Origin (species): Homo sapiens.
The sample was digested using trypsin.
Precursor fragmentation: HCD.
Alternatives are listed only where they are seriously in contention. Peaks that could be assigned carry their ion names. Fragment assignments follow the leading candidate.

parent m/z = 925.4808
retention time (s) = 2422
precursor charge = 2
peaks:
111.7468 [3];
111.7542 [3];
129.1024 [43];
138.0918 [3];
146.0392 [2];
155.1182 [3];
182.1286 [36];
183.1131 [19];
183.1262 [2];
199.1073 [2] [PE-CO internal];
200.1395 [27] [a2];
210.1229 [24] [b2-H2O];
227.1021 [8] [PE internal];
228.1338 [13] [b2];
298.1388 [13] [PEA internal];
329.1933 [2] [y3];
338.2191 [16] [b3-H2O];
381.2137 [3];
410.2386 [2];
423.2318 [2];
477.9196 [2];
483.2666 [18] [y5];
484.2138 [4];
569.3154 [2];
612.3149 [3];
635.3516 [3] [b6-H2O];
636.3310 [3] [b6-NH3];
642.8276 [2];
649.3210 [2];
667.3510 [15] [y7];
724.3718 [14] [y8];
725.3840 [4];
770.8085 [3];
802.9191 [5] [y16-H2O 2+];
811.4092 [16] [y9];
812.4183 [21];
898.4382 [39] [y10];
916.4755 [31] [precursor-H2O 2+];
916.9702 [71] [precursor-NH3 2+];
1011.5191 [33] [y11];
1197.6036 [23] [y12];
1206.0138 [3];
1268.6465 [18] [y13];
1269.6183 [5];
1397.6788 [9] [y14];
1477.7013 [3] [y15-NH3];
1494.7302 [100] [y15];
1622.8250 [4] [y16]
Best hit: QVKPEAWLSSGPSPGPGR (confident, 99%)
PTMs: none
Cleavages seen: 12 of 17
Protein match: T-cell surface glycoprotein CD1b (CD1B, P29016)
Residues: 202-219
Neutral mass: 1848.947 Da
Order not shown by the fragments: Q1-V2, P12-S13, P14-G15, P16-R18